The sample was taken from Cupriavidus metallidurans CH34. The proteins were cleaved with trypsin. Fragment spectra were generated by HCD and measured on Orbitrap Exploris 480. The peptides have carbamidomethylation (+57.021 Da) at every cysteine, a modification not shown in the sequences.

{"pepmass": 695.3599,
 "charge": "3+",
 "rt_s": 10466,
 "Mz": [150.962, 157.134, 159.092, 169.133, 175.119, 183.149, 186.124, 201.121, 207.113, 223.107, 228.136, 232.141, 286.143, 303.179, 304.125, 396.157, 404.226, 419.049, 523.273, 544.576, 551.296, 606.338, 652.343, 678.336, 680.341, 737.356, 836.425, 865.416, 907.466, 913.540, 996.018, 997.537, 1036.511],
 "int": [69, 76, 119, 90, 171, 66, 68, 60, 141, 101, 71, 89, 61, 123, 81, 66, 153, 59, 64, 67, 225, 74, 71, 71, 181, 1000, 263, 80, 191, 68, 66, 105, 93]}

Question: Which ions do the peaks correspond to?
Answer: 175.119 is y1, 232.141 is y2, 303.179 is y3, 404.226 is y4, 551.296 is y5, 680.341 is y6, 737.356 is y7, 836.425 is y8, 907.466 is y9, 1036.511 is y10, 186.124 is b2, 228.136 is int(AVG), 286.143 is int(VGE)

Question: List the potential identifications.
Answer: GKDLTIVSSFEAVGEFTAGR 99%

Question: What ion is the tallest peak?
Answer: Ion y7 is the peak at m/z 737.356: the last 7 residues (GEFTAGR), charge 1+.

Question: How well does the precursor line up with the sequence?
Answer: We calculate m/z 695.3601, so the error is -0.3 ppm.